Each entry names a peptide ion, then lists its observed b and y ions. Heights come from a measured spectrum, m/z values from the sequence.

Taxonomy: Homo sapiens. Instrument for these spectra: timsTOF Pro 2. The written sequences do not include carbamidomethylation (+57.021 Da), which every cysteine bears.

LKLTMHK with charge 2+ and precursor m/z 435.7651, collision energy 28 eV
mass=629.344, height=999 = y5
mass=284.172, height=800 = y2
mass=516.260, height=566 = y4
mass=415.212, height=514 = y3
mass=757.439, height=375 = y6
mass=456.318, height=264 = b4
mass=355.270, height=250 = b3
mass=587.359, height=73 = b5
mass=724.417, height=73 = b6

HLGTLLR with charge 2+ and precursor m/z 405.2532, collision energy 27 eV
mass=559.356, height=999 = y5
mass=522.303, height=298 = b5
mass=672.440, height=244 = y6
mass=288.203, height=210 = y2
mass=401.287, height=183 = y3
mass=502.335, height=159 = y4
mass=251.150, height=91 = b2
mass=409.219, height=71 = b4

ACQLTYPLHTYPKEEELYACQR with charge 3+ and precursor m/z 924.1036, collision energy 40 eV
mass=663.311, height=999 = y10 2+
mass=916.438, height=776 = b15 2+
mass=1068.478, height=584 = y8
mass=1099.023, height=436 = y17 2+
mass=1445.688, height=414 = b12
mass=1149.547, height=404 = y18 2+
mass=360.134, height=298 = b3
mass=473.218, height=244 = b4
mass=939.435, height=159 = y7
mass=1017.491, height=117 = y16 2+

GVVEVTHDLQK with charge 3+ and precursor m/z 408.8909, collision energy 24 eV
mass=503.282, height=999 = y4
mass=320.674, height=945 = y5 2+
mass=741.389, height=803 = y6
mass=275.171, height=642 = y2
mass=640.341, height=606 = y5
mass=840.457, height=553 = y7
mass=371.198, height=500 = y6 2+
mass=485.254, height=392 = y8 2+
mass=388.255, height=214 = y3
mass=534.788, height=178 = y9 2+